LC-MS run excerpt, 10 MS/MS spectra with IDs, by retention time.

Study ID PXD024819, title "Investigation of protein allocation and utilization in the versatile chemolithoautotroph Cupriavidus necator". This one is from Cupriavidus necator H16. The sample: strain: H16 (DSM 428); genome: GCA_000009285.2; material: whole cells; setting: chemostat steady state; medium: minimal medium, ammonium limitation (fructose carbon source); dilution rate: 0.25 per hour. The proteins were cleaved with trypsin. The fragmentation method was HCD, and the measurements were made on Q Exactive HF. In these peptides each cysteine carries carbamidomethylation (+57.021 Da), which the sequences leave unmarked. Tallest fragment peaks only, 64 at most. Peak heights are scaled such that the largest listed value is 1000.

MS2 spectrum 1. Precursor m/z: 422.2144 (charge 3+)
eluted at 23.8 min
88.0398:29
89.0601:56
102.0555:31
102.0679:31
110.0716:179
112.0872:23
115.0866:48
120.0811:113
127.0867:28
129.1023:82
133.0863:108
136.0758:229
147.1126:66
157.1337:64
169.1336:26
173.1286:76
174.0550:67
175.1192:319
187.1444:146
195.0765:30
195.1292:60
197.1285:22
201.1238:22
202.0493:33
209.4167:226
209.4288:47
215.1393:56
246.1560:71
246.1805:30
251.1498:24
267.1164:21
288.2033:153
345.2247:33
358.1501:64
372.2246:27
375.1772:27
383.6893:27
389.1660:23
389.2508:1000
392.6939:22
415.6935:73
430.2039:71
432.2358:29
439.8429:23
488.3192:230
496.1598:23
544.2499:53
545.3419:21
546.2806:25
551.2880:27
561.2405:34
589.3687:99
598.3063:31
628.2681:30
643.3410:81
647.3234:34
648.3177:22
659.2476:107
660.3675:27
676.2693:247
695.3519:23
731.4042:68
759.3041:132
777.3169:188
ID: W(+31.99)REGDTVTIR - 90%
Intensity explained: 57% | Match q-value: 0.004
Marked peaks:
Imm-D	88.0398
Imm-E	102.0555
Imm-R-17	112.0872
int. TV-28	173.1286
y1	175.1192
int. TI-28	187.1444
y3^2+	195.1292
int. TI-18	197.1285
int. TV	201.1238
int. TI	215.1393
y2	288.2033
b2-17	358.1501
y3-17	372.2246
b2	375.1772
b6^2+	389.1660
y3	389.2508
y4	488.3192
b4	561.2405
y5	589.3687
b5-17	659.2476
b5	676.2693
b6-18	759.3041
b6	777.3169

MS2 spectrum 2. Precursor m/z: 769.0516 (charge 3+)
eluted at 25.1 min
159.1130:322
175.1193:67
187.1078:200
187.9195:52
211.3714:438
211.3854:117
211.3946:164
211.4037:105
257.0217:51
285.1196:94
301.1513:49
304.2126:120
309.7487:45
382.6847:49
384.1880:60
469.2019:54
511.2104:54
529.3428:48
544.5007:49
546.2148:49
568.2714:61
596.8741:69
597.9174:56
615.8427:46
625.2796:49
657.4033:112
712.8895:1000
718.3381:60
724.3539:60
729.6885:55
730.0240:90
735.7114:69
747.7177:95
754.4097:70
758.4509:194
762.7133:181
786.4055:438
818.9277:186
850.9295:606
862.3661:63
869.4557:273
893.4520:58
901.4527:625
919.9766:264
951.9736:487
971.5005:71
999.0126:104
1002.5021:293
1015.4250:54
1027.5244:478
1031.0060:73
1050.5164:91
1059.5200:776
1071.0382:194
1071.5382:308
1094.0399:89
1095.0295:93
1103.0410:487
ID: VSGGTTTEM(+15.99)PGRNNQTGAALGIR isolated at M+1 - 99%
Intensity explained: 77% | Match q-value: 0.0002
Marked peaks:
a2	159.1130
y1	175.1193
b2	187.1078
b4	301.1513
b5-18	384.1880
y5	529.3428
y7	657.4033
y14^2+	712.8895
y15-64^2+	754.4097
y8	758.4509
p-18^3+	762.7133
y15^2+	786.4055
y16-64^2+	818.9277
y16^2+	850.9295
b9-18	862.3661
y17-64^2+	869.4557
y17^2+	901.4527
y18-64^2+	919.9766
y18^2+	951.9736
y20-64^2+	999.0126
y19^2+	1002.5021
y21-64^2+	1027.5244
y20^2+	1031.0060
y21-18^2+	1050.5164
y21^2+	1059.5200
y22-64^2+	1071.0382
y22-64^2+ isotope	1071.5382
y22-18^2+	1094.0399
y22^2+	1103.0410

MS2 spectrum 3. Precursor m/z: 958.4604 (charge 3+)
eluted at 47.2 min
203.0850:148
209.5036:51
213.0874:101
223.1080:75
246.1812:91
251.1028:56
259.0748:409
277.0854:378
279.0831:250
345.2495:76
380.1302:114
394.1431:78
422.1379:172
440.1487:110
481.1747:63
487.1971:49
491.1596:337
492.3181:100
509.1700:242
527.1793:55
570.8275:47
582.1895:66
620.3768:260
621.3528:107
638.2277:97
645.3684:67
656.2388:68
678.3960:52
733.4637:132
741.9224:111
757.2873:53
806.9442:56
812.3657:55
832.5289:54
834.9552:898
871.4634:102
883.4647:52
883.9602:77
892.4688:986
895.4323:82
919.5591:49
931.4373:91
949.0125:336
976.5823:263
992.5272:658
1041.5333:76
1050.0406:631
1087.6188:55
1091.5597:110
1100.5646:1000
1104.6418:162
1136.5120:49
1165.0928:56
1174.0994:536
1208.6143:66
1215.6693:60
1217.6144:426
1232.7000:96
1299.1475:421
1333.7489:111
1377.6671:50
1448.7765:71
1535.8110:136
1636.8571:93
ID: EM(+15.99)YSFTDSLN(+0.98)GEQLTLRPEGTAAAVR - 99%
Intensity explained: 71% | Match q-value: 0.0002
Marked peaks:
b2-64	213.0874
int. YS-28	223.1080
int. YS	251.1028
b2-18	259.0748
b2	277.0854
b3-18	422.1379
b3	440.1487
b4-18	509.1700
b4	527.1793
y11^2+	570.8275
y12^2+	621.3528
y7	645.3684
b5-18	656.2388
y14^2+	741.9224
b6-18	757.2873
y16^2+	834.9552
y9	871.4634
y17-18^2+	883.4647
y17-17^2+	883.9602
y17^2+	892.4688
y18^2+	949.0125
y19^2+	992.5272
y20-17^2+	1041.5333
y20^2+	1050.0406
y21-18^2+	1091.5597
y21^2+	1100.5646
y22-18^2+	1165.0928
y22^2+	1174.0994
y23-18^2+	1208.6143
y23^2+	1217.6144
y24^2+	1299.1475

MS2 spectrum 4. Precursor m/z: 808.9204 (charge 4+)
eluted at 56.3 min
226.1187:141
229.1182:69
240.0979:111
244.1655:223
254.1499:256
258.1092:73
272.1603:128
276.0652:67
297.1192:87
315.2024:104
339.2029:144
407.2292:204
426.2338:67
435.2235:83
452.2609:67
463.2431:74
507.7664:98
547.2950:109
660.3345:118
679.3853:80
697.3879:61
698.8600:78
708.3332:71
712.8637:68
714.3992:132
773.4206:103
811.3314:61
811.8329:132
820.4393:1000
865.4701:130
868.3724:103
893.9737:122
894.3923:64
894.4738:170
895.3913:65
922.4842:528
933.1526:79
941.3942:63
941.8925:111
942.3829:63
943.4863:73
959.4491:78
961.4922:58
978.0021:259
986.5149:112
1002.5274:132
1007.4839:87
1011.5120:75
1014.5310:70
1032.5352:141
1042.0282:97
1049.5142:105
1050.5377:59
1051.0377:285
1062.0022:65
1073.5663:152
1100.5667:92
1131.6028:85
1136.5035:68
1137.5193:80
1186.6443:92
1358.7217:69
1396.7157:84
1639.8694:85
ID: ISAYPQLSTAVEQGFPDLQIAHWAGVHAPK isolated at M+1 - 99%
Intensity explained: 75% | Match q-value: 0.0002
Marked peaks:
int. PQ	226.1187
int. VE	229.1182
int. EQ-18	240.0979
y2	244.1655
b3-18	254.1499
int. EQ	258.1092
b3	272.1603
y3	315.2024
int. PQL	339.2029
a4	407.2292
int. PQLS	426.2338
b4	435.2235
y4	452.2609
y15^3+	547.2950
b6	660.3345
y7	679.3853
y13^2+	714.3992
b7	773.4206
y15^2+	820.4393
y8	865.4701
y16^2+	893.9737
y16^2+ isotope	894.4738
y17^2+	922.4842
y26^3+	933.1526
b9-18	943.4863
b9	961.4922
y18-17^2+	978.0021
y18^2+	986.5149
y9	1002.5274
b10-18	1014.5310
b10	1032.5352
y19-18^2+	1042.0282
y19^2+	1051.0377
y10	1073.5663
y20^2+	1100.5667
b11	1131.6028
y11	1186.6443
y15	1639.8694

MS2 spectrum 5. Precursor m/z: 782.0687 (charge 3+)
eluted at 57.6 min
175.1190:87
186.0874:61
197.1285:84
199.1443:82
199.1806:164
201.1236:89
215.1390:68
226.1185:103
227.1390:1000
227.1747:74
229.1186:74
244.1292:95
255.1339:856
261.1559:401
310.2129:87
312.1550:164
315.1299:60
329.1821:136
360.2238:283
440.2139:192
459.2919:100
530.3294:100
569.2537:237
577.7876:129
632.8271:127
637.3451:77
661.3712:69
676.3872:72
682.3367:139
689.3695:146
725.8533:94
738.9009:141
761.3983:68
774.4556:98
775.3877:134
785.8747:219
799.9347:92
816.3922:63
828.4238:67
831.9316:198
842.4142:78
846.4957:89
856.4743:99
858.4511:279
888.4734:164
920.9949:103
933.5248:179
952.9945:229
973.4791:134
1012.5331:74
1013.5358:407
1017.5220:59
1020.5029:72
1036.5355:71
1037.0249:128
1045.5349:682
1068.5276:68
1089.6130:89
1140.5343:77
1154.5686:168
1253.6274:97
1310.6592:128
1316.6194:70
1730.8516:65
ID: (+26.02)-VEGQELLVM(+15.99)REEDIMAVVNK - 85%
Intensity explained: 69% | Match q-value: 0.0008
Marked peaks:
int. GQ	186.0874
int. VV	199.1443
int. LL-28	199.1806
int. DI-28	201.1236
a2	227.1390
int. LL	227.1747
int. DI	229.1186
y2-17	244.1292
b2	255.1339
y2	261.1559
b3	312.1550
int. EGQ	315.1299
y3	360.2238
b4	440.2139
y4	459.2919
y5	530.3294
b5	569.2537
y6	661.3712
b6	682.3367
y12^2+	725.8533
y7	774.4556
y13^2+	775.3877
b13^2+	785.8747
y14-64^2+	799.9347
y14^2+	831.9316
b14^2+	842.4142
y15-64^2+	856.4743
y15^2+	888.4734
y16-64^2+	920.9949
y16^2+	952.9945
y18-64^2+	1013.5358
y18-18^2+	1036.5355
y18-17^2+	1037.0249
y18^2+	1045.5349

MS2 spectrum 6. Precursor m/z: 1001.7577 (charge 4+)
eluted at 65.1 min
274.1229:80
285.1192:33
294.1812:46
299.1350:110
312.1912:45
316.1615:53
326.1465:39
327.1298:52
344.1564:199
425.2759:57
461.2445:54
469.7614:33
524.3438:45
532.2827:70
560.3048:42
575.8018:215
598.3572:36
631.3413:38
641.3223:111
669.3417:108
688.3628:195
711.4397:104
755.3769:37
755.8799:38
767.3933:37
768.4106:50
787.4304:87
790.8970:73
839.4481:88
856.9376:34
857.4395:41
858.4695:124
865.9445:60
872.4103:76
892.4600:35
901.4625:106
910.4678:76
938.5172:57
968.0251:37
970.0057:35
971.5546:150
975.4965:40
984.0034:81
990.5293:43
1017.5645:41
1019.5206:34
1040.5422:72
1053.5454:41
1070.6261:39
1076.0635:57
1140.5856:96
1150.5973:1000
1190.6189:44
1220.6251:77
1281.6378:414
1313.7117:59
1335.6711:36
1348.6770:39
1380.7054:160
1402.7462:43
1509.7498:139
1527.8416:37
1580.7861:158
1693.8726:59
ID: SNAAPTLLVVDDHPMALSGTTAFLAEVMPDVAVHAAGSAR isolated at M+1 - 90%
Intensity explained: 60% | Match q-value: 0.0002
Marked peaks:
int. PTL-18	294.1812
int. PTL	312.1912
y3-17	316.1615
b4-18	326.1465
b4-17	327.1298
b4	344.1564
int. PTLL	425.2759
y5	461.2445
y10^2+	469.7614
int. PTLLV	524.3438
y6	532.2827
y12^2+	575.8018
y13^2+	641.3223
y7	669.3417
y15^2+	755.3769
y15^2+ isotope	755.8799
y16^2+	790.8970
y9	839.4481
y10	938.5172
y11	1053.5454
y12	1150.5973
y36^3+	1220.6251
y13	1281.6378
y27^2+	1335.6711
y14	1380.7054
y15	1509.7498
y16	1580.7861
y17	1693.8726

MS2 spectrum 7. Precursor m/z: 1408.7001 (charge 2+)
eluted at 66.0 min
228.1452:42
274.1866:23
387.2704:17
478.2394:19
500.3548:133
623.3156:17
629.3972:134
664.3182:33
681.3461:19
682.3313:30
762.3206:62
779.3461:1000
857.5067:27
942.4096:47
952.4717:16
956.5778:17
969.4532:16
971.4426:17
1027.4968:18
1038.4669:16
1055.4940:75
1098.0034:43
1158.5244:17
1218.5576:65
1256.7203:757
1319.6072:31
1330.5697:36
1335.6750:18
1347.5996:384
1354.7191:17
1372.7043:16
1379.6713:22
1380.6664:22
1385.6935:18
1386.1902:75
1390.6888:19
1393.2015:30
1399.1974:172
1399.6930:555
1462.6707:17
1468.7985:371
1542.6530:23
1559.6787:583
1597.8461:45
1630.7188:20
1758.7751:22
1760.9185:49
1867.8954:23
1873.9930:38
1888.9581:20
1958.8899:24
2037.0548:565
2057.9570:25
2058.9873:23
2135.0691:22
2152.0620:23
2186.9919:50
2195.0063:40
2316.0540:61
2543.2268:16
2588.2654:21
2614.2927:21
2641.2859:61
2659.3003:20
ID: RAYSWDYIYEPDAQTVVEELLVR isolated at M+1 - 99%
Intensity explained: 92% | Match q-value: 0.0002
Marked peaks:
b2	228.1452
y2	274.1866
y3	387.2704
b4	478.2394
y4	500.3548
y5	629.3972
b5	664.3182
b6-17	762.3206
b6	779.3461
y7	857.5067
b7	942.4096
y8	956.5778
b16-17^2+	971.4426
a8	1027.4968
b8-17	1038.4669
b8	1055.4940
b19^2+	1158.5244
b9	1218.5576
y11	1256.7203
a10	1319.6072
b10-17	1330.5697
b10	1347.5996
y12-17	1354.7191
p-18^2+	1399.1974
p-17^2+	1399.6930
y13	1468.7985
b12-17	1542.6530
b12	1559.6787
y14	1597.8461
b13	1630.7188
b14	1758.7751
y15	1760.9185
y16	1873.9930
b16	1958.8899
y17	2037.0548
b17	2057.9570
y18-17	2135.0691
y18	2152.0620
b18	2186.9919
b19	2316.0540
y21	2588.2654
b22	2641.2859
y22	2659.3003

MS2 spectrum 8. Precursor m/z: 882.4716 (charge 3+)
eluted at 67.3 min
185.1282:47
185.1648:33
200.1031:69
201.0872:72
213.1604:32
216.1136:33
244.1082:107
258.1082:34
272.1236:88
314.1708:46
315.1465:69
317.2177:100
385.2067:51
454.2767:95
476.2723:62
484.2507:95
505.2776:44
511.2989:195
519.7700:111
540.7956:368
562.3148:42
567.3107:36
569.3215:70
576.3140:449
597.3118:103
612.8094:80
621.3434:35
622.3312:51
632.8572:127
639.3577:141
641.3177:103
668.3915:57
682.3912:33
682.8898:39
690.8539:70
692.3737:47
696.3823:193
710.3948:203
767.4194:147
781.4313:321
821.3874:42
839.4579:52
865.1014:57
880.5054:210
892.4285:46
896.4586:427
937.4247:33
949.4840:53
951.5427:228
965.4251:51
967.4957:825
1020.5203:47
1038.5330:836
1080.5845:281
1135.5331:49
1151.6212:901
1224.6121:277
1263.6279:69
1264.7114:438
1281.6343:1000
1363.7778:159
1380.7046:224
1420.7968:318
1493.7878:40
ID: GAALFHVALAEALVGWAADAAQGHGLK isolated at M+1 - 99%
Intensity explained: 96% | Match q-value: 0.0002
Marked peaks:
int. AL	185.1282
int. LV-28	185.1648
b3	200.1031
int. AE	201.0872
int. LV	213.1604
int. GW-28	216.1136
int. GW	244.1082
int. AAD	258.1082
int. AEA	272.1236
int. LAE	314.1708
int. GWA	315.1465
y3	317.2177
int. ALAE	385.2067
y4	454.2767
b10^2+	476.2723
y10^2+	484.2507
y5	511.2989
y11^2+	519.7700
b11^2+	540.7956
b12-18^2+	567.3107
a6	569.3215
b12^2+	576.3140
b6	597.3118
y12^2+	612.8094
y6-17	622.3312
b13^2+	632.8572
y6	639.3577
y13^2+	641.3177
a7	668.3915
b14^2+	682.3912
b14^2+ isotope	682.8898
y14^2+	690.8539
b7	696.3823
y7	710.3948
b8	767.4194
y8	781.4313
b17^2+	839.4579
b9	880.5054
y9	896.4586
y10-18	949.4840
b10	951.5427
y10	967.4957
y11-18	1020.5203
y11	1038.5330
b11	1080.5845
b12	1151.6212
y12	1224.6121
y13-18	1263.6279
b13	1264.7114
y13	1281.6343
b14	1363.7778
y14	1380.7046
b15	1420.7968
y15	1493.7878

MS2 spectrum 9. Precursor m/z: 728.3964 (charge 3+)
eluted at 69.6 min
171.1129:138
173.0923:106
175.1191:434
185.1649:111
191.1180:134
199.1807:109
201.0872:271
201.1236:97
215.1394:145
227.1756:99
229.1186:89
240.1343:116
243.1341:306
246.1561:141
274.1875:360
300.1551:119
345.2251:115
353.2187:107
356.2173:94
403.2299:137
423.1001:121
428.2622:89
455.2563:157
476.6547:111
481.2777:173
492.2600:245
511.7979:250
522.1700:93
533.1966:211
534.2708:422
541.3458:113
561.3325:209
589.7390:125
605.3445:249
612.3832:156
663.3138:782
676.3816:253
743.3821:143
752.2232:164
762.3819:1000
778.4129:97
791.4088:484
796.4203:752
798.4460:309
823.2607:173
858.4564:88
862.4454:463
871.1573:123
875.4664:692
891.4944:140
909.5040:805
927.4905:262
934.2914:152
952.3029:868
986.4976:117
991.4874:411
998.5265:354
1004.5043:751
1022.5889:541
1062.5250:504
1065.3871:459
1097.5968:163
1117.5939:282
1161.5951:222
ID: PAAIQSLDLIVAEADAIM(+15.99)VAR - 99%
Intensity explained: 45% | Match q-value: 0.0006
Marked peaks:
y1	175.1191
b3	240.1343
y2	246.1561
int. VAE	300.1551
y3	345.2251
b4	353.2187
y4-64	428.2622
b5	481.2777
y4	492.2600
y5-64	541.3458
y5	605.3445
y6-64	612.3832
y6	676.3816
y14-17^2+	743.3821
b8-18	778.4129
y7	791.4088
b8	796.4203
y8-64	798.4460
y8	862.4454
b9-18	891.4944
b9	909.5040
y9-64	927.4905
y9	991.4874
y10-64	998.5265
b10	1022.5889
y10	1062.5250
y11-64	1097.5968
y11	1161.5951

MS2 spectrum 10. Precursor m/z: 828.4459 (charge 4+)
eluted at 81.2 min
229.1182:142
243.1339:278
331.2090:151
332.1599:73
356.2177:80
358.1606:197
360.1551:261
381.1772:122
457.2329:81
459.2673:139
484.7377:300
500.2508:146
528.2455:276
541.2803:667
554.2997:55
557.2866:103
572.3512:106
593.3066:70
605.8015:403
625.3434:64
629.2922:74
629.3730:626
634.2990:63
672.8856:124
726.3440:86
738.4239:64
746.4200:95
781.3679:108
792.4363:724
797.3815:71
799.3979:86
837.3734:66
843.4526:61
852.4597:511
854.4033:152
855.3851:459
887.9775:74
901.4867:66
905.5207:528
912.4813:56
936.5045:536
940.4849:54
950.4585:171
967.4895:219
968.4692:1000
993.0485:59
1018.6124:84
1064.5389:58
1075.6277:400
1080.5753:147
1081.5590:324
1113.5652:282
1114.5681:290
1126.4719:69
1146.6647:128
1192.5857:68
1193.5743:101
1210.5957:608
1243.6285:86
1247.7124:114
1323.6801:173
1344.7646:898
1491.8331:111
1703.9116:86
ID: NPQATVDELIELIPAPDFPTAGIIYGIQGVR isolated at M+3 - 98%
Intensity explained: 72% | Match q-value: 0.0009
Marked peaks:
int. EL	243.1339
y3	331.2090
int. ELI	356.2177
int. DEL	358.1606
int. PDF	360.1551
int. PAPD	381.1772
int. VDEL	457.2329
y4	459.2673
int. PAPDF	528.2455
y5	572.3512
b6-18	593.3066
int. PDFPTA	629.2922
y6	629.3730
y13^2+	672.8856
b7	726.3440
y14^2+	746.4200
y7	792.4363
b8-18	837.3734
y16-18^2+	843.4526
y16^2+	852.4597
b8	855.3851
y17^2+	887.9775
y8	905.5207
y18^2+	936.5045
b9-18	950.4585
b9	968.4692
y19^2+	993.0485
y9	1018.6124
y10	1075.6277
b10	1081.5590
y11	1146.6647
b11-18	1192.5857
b11-17	1193.5743
b11	1210.5957
y12	1247.7124
b12	1323.6801
y13	1344.7646
y14	1491.8331
y16	1703.9116